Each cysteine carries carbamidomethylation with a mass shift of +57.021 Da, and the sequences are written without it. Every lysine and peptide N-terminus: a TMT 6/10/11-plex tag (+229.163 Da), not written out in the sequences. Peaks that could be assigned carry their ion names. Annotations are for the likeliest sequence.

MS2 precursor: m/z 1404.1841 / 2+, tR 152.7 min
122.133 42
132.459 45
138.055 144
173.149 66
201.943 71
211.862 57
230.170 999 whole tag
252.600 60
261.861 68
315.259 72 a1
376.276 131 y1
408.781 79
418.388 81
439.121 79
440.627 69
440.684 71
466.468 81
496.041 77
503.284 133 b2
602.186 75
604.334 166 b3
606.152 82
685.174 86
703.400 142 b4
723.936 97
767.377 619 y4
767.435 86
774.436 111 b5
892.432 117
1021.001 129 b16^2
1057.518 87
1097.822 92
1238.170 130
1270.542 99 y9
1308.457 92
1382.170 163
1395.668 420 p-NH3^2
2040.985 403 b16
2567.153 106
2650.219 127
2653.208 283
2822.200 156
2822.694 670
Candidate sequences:
#1 LCTVATLRETYGEMADCCAK (good)
Molecular formula: C111[13C]8H197N29[15N]2O38S4; Calculated monoisotopic mass: 2806.3528 Da; Error: +0.3 ppm; Protein match: Albumin (ALB, P02768); Measured neutral mass: 2806.354 Da

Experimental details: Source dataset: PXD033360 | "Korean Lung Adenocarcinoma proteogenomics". The sample comes from Homo sapiens. The sample: material: lung tissue; clinical group: never-smoker lung adenocarcinoma without EGFR or ALK alteration; extract: tryptic peptides, high-pH reversed-phase fraction, global proteome; fraction: 24. Digestion protease: trypsin. MS2 spectra: HCD, acquired on Q Exactive.